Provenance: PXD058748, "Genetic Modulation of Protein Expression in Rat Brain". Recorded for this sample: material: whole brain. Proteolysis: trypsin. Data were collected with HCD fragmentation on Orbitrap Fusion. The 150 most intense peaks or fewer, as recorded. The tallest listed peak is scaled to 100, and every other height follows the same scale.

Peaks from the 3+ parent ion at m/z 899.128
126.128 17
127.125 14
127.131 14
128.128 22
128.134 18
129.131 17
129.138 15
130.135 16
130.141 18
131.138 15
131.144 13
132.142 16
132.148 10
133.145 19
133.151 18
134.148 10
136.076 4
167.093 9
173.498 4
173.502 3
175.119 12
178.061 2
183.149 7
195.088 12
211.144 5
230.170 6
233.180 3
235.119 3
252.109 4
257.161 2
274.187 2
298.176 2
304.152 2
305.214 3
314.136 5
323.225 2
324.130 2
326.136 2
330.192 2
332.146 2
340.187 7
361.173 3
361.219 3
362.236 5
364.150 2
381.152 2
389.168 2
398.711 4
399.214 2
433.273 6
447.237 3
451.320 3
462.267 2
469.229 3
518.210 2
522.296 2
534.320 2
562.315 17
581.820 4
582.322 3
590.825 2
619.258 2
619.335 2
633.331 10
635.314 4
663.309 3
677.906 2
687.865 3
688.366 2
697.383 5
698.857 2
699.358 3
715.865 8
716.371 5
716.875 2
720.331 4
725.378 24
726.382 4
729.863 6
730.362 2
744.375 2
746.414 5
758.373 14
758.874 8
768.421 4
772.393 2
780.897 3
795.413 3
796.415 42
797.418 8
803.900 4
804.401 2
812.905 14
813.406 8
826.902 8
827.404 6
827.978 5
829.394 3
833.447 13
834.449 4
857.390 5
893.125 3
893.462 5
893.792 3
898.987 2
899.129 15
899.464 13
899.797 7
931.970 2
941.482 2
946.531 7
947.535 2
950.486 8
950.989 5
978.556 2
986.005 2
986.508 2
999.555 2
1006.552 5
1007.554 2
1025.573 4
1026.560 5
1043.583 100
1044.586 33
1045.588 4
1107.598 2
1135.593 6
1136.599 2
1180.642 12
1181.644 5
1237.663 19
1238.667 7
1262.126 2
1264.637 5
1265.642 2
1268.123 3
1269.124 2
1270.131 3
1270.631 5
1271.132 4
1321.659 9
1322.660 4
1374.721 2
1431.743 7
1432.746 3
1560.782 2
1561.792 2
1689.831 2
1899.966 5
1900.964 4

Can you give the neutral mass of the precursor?
(m/z − 1.00728) × 3 = 2694.362 Da.

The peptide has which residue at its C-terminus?
R, arginine.

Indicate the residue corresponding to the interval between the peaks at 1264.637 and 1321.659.
The distance between the peaks is 57.022, which fits the residue mass of glycine (G), 57.021.

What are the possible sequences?
1. [TMTpro]-GAEYAPLEEGHGHPLSLGNTSVR - secure

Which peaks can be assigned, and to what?
126.128 -> reporter; 127.125 -> reporter; 127.131 -> reporter; 128.128 -> reporter; 128.134 -> reporter; 129.131 -> reporter; 129.138 -> reporter; 130.135 -> reporter; 130.141 -> reporter; 131.138 -> reporter; 131.144 -> reporter; 132.142 -> reporter; 132.148 -> reporter; 133.145 -> reporter; 133.151 -> reporter; 134.148 -> reporter; 136.076 -> imm(Y); 167.093 -> internal GH-CO; 175.119 -> y1; 183.149 -> internal PL-CO; 195.088 -> internal GH; 211.144 -> internal PL; 235.119 -> internal HP; 252.109 -> internal GHG; 257.161 -> y2-NH3; 274.187 -> y2; 298.176 -> internal PLS; 305.214 -> intact tag; 324.130 -> internal EGH; 332.146 -> internal HGH; 340.187 -> internal PLE; 361.219 -> y3; 362.236 -> b1; 364.150 -> internal AEY; 381.152 -> internal EGHG; 389.168 -> internal GHGH; 433.273 -> b2; 462.267 -> y4; 469.229 -> internal PLEE; 522.296 -> y10^2; 534.320 -> a3; 562.315 -> b3; 581.820 -> y11-H2O^2; 582.322 -> internal PLSLGN; 590.825 -> y11^2; 619.335 -> y12^2; 633.331 -> y6; 663.309 -> internal PLEEGH; 687.865 -> y13^2; 688.366 -> y13^2 13C; 697.383 -> a4; 725.378 -> b4; 726.382 -> b4 13C; 729.863 -> b11^2; 730.362 -> b11^2 13C; 746.414 -> y7; 758.373 -> b12^2; 758.874 -> b12^2 13C; 768.421 -> a5; 780.897 -> y15^2; 796.415 -> b5; 797.418 -> b5 13C; 826.902 -> b13^2; 827.404 -> b13^2 13C; 833.447 -> y8; 834.449 -> y8 13C; 893.125 -> precursor-H2O^3; 893.462 -> precursor-H2O^3 13C; 893.792 -> precursor-H2O^3 13C2; 899.129 -> precursor^3; 899.464 -> precursor^3 13C; 899.797 -> precursor^3 13C2; 931.970 -> b15^2; 941.482 -> y18-H2O^2; 946.531 -> y9; 947.535 -> y9 13C; 950.486 -> y18^2; 950.989 -> y18^2 13C; 978.556 -> a7; 986.005 -> y19^2; 986.508 -> y19^2 13C; 1006.552 -> b7; 1007.554 -> b7 13C; 1025.573 -> y10-H2O; 1026.560 -> y10-NH3; 1043.583 -> y10; 1044.586 -> y10 13C; 1045.588 -> y10 13C2; 1107.598 -> a8; 1135.593 -> b8; 1136.599 -> b8 13C; 1180.642 -> y11; 1181.644 -> y11 13C; 1237.663 -> y12; 1238.667 -> y12 13C; 1264.637 -> b9; 1265.642 -> b9 13C; 1321.659 -> b10; 1322.660 -> b10 13C; 1374.721 -> y13; 1431.743 -> y14; 1432.746 -> y14 13C; 1560.782 -> y15; 1561.792 -> y15 13C; 1689.831 -> y16; 1899.966 -> y18; 1900.964 -> y18 13C

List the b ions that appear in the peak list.
b1, b2, b3, b4, b5, b7, b8, b9, b10, b11, b12, b13 and b15.